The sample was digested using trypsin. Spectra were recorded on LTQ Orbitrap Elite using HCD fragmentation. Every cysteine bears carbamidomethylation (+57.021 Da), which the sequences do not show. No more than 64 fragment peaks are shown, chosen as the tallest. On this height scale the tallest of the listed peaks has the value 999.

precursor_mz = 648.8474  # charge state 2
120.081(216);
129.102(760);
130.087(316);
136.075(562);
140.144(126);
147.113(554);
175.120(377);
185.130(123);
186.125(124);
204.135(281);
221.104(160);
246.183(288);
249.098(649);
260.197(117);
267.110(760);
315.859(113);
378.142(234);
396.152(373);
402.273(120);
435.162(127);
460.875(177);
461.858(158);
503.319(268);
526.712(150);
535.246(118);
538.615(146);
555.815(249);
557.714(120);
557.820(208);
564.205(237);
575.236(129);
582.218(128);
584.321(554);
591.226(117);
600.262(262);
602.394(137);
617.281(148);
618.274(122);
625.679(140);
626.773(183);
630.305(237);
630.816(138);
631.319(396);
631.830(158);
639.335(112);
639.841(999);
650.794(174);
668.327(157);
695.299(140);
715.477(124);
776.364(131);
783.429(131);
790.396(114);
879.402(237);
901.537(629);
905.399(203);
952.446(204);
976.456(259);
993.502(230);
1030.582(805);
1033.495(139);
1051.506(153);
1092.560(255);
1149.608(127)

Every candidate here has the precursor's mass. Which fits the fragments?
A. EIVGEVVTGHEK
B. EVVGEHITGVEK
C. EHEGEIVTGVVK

EHEGEIVTGVVK, option C.

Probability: 90%
Explained peaks: 147.113 [y1] | 246.183 [y2] | 402.273 [y4] | 503.319 [y5] | 602.394 [y6] | 715.477 [y7] | 901.537 [y9] | 1030.582 [y10] | 584.321 [y11²⁺] | 267.110 [b2] | 396.152 [b3] | 582.218 [b5] | 695.299 [b6] | 952.446 [b9] | 1051.506 [b10] | 129.102 [y1-H2O] | 130.087 [y1-NH3] | 249.098 [b2-H2O] | 378.142 [b3-H2O] | 435.162 [b4-H2O] | 564.205 [b5-H2O] | 776.364 [b7-H2O] | 1033.495 [b10-H2O] | 639.841 [p-H2O²⁺]